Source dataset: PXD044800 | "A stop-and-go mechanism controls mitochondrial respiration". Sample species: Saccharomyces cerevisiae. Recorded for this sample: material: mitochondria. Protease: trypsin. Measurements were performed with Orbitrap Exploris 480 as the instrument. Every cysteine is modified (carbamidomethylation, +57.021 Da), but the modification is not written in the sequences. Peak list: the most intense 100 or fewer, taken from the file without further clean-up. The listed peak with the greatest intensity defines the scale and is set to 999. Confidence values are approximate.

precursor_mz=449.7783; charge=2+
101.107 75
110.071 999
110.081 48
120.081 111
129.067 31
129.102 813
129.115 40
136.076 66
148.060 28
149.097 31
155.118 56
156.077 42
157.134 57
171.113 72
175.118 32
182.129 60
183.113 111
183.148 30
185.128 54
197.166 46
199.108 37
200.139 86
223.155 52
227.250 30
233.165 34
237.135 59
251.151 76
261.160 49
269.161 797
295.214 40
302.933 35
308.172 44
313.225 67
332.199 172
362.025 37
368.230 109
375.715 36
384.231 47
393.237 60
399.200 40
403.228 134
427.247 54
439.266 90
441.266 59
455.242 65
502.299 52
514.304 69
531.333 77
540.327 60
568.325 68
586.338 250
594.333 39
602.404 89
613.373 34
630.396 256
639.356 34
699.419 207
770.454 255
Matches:
#1 KAIFAVHL, 99%
Chemical formula: C44H71N11O9
Calculated mass: 897.5436 Da
Cleavages seen: 7 of 7
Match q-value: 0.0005
Peptide ends: one end was not made by the enzyme
Residues whose order the peaks leave open: none
Fragment annotation: 101.107 = a1, 110.071 = imm H, 120.081 = imm F, 157.134 = int. AI-CO, 171.113 = int. AV, 182.129 = b2-H2O, 183.113 = b2-NH3, 185.128 = int. AI, 200.139 = b2, 233.165 = int. IF-CO, 237.135 = int. VH, 251.151 = y2-H2O, 261.160 = int. IF, 269.161 = y2, 295.214 = b3-H2O, 308.172 = int. AVH, 313.225 = b3, 332.199 = int. AIF, 368.230 = y3, 375.715 = b7-NH3^2, 384.231 = b7^2, 439.266 = y4, 441.266 = parent-NH3^2, 455.242 = int. FAVH, 514.304 = b5-NH3, 531.333 = b5, 586.338 = y5, 602.404 = a6, 613.373 = b6-NH3, 630.396 = b6, 699.419 = y6, 770.454 = y7